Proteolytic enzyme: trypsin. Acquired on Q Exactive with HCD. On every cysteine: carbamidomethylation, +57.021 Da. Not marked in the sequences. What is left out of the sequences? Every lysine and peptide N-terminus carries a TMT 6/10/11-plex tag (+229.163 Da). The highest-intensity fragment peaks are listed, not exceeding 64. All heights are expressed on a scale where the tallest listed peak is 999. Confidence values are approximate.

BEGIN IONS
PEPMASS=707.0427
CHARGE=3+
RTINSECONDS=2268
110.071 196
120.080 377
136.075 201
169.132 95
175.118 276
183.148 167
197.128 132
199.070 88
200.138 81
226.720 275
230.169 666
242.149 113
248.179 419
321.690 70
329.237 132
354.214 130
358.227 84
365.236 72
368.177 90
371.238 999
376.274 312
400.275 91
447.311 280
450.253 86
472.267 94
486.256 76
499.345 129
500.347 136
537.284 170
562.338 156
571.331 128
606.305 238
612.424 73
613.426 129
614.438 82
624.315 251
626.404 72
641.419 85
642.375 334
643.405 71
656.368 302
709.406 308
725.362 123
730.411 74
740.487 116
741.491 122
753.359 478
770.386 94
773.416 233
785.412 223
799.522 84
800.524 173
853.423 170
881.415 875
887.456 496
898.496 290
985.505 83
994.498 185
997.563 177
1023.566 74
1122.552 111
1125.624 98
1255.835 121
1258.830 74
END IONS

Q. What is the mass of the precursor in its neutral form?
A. The calculation (m/z − 1.00728) × 3 returns 2118.106 Da.

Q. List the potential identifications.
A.
- GYSSEQIQVLEGLDPVR	confident

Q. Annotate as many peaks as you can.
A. {"imm(Y)": 136.075, "internal-PV-CO": 169.132, "y1": 175.118, "internal-PV": 197.128, "intact tag": 230.169, "internal-QI": 242.149, "y3-NH3": 354.214, "y3": 371.238, "b2": 450.253, "b3": 537.284, "b4-H2O": 606.305, "b4": 624.315, "y6": 656.368, "a5": 725.362, "b5": 753.359, "y7": 785.412, "a6": 853.423, "b6": 881.415, "y8": 898.496, "b7": 994.498, "y9": 997.563, "b8": 1122.552, "y10": 1125.624}

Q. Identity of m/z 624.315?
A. m/z 624.315 = b4; the first 4 residues (GYSS), charge 1+.